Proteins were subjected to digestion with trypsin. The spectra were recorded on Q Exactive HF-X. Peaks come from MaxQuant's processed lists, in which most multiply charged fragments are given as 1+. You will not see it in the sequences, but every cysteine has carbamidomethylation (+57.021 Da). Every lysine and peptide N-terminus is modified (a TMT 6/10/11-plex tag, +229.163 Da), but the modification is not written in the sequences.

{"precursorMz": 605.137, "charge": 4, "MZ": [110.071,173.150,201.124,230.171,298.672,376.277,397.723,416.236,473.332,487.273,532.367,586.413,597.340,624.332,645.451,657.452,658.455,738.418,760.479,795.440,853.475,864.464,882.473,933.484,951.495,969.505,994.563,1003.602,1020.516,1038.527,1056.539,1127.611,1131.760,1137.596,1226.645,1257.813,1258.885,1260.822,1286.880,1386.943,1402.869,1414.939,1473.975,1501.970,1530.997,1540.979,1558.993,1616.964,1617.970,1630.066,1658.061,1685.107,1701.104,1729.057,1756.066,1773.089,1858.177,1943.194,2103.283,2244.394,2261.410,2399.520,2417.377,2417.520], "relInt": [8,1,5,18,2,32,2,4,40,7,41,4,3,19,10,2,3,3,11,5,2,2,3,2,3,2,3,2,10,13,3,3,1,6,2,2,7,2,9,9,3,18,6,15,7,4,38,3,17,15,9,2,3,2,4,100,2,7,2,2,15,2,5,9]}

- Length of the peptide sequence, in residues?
  15 residues long.

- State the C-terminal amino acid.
  K = lysine.

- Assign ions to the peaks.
  376.277 → y1
532.367 → y3
645.451 → y4
760.479 → y5
1003.602 → y8
1286.880 → b6
1414.939 → b7
1501.970 → b8
1558.993 → b9
1658.061 → b10
1773.089 → b11
1943.194 → b13
1540.979 → b9-H2O
1756.066 → b11-NH3
1258.885 → a6
1386.943 → a7
1473.975 → a8
1530.997 → a9
1630.066 → a10
2417.520 → precursor
230.171 → whole tag

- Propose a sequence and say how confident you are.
  AKTKGLQSGVDIGVK
Chance of being right: 0.99

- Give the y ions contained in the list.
  y1, y3, y4, y5 and y8.

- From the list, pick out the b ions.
  b6, b7, b8, b9, b10, b11 and b13.

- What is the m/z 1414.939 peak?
  Identity of m/z 1414.939: b7 - the first 7 residues (AKTKGLQ), charge 1+.